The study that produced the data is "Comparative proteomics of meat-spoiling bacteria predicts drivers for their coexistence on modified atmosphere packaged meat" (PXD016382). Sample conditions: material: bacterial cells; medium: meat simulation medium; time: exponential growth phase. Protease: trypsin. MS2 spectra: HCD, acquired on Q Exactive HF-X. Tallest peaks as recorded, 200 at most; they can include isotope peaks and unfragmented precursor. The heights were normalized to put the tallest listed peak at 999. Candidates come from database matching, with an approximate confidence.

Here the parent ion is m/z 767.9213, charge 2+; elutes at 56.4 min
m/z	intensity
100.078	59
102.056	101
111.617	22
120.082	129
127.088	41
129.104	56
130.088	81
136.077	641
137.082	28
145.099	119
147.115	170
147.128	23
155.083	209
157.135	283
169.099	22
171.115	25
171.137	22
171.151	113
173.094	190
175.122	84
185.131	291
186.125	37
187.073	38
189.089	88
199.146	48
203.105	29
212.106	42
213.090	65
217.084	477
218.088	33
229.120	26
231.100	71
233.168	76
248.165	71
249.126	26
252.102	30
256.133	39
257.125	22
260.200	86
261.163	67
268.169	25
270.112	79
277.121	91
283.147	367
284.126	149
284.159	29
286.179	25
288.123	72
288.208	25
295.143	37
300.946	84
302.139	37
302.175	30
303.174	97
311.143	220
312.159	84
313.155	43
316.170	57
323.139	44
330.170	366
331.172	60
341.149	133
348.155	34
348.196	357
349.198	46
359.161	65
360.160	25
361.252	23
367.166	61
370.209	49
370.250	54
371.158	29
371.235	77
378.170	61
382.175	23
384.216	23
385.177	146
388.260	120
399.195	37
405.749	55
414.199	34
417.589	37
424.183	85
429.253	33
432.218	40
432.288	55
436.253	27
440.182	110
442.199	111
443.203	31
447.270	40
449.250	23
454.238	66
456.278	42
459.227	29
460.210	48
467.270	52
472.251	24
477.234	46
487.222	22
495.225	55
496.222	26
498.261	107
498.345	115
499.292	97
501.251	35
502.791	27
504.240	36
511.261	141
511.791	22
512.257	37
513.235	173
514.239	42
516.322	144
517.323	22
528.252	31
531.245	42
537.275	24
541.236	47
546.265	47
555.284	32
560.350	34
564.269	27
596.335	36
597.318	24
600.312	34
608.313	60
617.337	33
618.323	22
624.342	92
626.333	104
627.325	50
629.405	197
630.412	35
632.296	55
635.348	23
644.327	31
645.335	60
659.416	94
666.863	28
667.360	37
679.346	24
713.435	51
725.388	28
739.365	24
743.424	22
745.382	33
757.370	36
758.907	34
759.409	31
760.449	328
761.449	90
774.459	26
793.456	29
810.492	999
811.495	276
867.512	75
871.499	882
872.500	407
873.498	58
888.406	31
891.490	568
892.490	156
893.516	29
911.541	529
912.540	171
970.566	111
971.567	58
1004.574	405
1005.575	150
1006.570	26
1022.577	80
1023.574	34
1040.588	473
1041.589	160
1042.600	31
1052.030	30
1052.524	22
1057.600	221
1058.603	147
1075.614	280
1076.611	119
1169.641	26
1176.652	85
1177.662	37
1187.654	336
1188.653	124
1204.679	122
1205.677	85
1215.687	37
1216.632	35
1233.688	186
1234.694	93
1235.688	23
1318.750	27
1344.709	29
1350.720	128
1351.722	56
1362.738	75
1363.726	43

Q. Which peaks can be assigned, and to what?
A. 175.122 [y1], 288.208 [y2], 498.345 [y4], 713.435 [y6], 810.492 [y7], 405.749 [y7(2+)], 911.541 [y8], 456.278 [y8(2+)], 1040.588 [y9], 1187.654 [y10], 1350.720 [y11], 185.131 [b2], 348.196 [b3], 447.270 [y8-18(2+)], 1022.577 [y9-18], 511.791 [y9-18(2+)], 1169.641 [y10-18], 666.863 [y11-18(2+)], 157.135 [a2], 295.143 [PTN-18 internal], 313.155 [PTN internal], 360.160 [FET-18 internal], 378.170 [FET internal], 541.236 [YFET internal], 102.056 [immonium E], 120.082 [immonium F], 136.077 [immonium Y], 137.082 [immonium Y iso1], 349.198 [b3 iso1], 667.360 [y11-18(2+) iso1], 811.495 [y7 iso1], 912.540 [y8 iso1], 1023.574 [y9-18 iso1], 1041.589 [y9 iso1], 1042.600 [y9 iso2], 1188.653 [y10 iso1], 1351.722 [y11 iso1]

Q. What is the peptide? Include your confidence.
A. AIYFETPTNPLLR [very likely]

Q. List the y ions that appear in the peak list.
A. y1, y2, y4, y6, y7, y8, y9, y10 and y11.